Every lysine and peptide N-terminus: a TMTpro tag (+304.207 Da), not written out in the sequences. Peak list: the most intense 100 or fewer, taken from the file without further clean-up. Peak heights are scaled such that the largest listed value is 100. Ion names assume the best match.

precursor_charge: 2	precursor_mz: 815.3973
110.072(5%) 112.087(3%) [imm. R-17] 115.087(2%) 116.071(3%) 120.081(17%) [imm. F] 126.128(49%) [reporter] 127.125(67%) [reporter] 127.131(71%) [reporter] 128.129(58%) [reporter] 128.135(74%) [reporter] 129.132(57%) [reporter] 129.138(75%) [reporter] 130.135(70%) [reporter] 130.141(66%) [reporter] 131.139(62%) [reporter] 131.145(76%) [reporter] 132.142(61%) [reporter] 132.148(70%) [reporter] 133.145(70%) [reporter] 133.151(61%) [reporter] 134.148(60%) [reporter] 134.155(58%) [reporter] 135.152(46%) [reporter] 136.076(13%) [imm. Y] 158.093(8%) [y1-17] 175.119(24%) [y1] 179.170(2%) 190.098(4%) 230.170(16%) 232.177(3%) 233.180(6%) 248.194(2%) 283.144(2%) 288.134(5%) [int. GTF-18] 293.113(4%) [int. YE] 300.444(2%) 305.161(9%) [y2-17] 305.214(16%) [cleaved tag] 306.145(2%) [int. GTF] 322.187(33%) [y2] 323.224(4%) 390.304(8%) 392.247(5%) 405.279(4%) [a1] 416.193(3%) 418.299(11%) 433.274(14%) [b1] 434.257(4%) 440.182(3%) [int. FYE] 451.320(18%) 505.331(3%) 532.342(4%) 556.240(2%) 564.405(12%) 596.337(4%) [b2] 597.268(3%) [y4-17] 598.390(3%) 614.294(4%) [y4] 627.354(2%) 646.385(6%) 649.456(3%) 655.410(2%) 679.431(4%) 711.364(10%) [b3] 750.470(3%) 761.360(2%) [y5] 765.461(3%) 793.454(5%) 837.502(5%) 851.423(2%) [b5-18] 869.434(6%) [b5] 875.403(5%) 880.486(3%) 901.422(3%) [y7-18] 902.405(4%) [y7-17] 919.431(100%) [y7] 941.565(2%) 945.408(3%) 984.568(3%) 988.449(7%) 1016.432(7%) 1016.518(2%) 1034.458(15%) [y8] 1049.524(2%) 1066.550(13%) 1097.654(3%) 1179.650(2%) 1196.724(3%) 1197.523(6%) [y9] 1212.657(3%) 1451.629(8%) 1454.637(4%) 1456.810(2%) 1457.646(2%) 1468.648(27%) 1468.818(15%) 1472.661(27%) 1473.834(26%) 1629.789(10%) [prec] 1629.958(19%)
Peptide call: QYDGTFYEFR (99%)
Elemental formula: C70[13C]7H105N15[15N]2O22; Monoisotopic mass: 1628.7796 Da; Mass error: +0.3 ppm; Bond coverage: 7 of 9; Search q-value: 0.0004; Protein match: Protein NipSnap homolog 3B (NIPSNAP3B, Q9BS92); Position in protein: 31-40; Precursor neutral mass: 1628.780 Da; Stretches of unproven order: G4-T5, Y7-E8

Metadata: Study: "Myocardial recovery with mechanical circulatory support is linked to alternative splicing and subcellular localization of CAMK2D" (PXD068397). Species sampled: Homo sapiens. Peptides were generated by digestion with trypsin. Spectra were acquired on Q Exactive HF-X. Peaks come from MaxQuant's processed lists, in which most multiply charged fragments are given as 1+.